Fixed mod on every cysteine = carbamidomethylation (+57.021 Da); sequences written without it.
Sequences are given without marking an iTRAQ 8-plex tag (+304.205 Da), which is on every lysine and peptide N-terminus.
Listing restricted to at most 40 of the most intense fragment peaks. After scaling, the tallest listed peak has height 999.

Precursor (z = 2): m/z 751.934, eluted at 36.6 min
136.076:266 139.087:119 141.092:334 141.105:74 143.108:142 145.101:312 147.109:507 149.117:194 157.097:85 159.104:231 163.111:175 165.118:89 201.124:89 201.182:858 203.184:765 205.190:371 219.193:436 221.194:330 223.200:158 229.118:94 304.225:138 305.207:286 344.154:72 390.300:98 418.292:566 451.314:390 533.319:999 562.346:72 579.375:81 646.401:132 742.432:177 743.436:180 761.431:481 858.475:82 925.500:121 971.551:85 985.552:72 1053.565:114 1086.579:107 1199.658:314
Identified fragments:
533.319: b2
418.292: b1
761.431: b4
451.314: y1
305.207: cleaved tag
136.076: Y immonium
742.432: y3
646.401: b3
390.300: a1
579.375: y2
562.346: y2-NH3
Best candidate: IDIDYQK, probability 0.99
PTMs: only the fixed ones
Calculated monoisotopic mass: 1501.8602 Da
Intensity explained: 35%
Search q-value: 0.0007
Observed mass: 1501.853 Da

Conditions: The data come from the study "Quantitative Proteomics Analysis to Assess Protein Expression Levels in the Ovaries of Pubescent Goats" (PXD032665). The sample derives from Capra hircus. Experimental condition: strain: Anhui white goat; material: ovary; itraq mix: prepubertal and pubertal ovaries. Protease used: trypsin. Spectrometer: Q Exactive HF.